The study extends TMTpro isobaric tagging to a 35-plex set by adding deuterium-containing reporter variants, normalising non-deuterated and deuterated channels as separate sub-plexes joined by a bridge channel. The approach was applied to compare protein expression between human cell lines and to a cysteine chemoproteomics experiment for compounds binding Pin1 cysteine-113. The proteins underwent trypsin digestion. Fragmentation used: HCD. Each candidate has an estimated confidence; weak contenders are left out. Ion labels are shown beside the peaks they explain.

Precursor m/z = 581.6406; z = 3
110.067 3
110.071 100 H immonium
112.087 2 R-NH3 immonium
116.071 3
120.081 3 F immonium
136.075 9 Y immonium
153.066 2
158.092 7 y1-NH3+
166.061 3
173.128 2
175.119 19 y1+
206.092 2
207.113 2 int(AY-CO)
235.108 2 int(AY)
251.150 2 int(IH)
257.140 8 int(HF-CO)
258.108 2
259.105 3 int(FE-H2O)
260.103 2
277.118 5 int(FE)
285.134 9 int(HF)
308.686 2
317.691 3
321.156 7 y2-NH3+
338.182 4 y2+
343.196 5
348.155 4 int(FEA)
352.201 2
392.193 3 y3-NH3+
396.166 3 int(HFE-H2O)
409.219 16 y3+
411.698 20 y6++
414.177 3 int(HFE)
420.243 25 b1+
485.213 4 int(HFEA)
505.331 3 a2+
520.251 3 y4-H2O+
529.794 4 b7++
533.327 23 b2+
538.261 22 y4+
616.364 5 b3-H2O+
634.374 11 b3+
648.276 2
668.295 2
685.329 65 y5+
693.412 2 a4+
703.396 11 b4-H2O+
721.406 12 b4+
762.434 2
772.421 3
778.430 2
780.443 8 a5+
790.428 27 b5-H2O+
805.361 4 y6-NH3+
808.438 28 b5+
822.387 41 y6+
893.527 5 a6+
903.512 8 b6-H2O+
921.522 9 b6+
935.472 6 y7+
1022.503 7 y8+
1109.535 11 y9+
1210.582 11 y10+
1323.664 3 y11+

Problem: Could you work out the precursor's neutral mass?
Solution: 1741.900 Da = 3 × (m/z − 1.00728).

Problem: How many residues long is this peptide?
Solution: Peptide length = 12 residues.

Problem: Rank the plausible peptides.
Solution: [+304.2071]-DITSSIHFEAYR
Confidence: confident